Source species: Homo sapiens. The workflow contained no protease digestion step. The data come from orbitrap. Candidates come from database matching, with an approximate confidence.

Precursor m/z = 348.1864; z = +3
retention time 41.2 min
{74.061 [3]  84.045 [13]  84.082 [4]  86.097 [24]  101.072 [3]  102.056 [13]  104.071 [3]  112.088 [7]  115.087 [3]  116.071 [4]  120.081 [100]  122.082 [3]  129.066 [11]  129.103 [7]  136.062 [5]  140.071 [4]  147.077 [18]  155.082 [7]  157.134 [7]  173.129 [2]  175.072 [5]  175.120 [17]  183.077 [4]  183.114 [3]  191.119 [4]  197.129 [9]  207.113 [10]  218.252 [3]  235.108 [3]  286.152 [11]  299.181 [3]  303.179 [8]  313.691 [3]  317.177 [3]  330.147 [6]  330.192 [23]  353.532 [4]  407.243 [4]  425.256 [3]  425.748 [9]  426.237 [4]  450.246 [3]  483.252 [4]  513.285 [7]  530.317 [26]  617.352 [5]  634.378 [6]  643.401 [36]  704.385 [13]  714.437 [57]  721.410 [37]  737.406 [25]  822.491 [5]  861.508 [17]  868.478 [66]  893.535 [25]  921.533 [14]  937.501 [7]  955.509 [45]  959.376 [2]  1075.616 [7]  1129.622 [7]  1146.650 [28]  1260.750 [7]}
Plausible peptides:
#1 SSFSGRVFR	good, 95%
Modifications: none
Chemical formula: C46H71N15O13
Calculated mass: 1041.5356 Da
Precursor mass error: +1.7 ppm
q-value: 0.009
Protein's organism: Homo sapiens
Observed mass: 1041.537 Da
Peak labels: 120.08 immonium F; 868.48 y7; 955.51 y8; 721.41 y6; 147.08 a2; 175.12 y1; 704.39 y6-NH3; 937.50 y8-H2O; 112.09 immonium R-NH3; 634.38 y5; 617.35 y5-NH3; 175.07 b2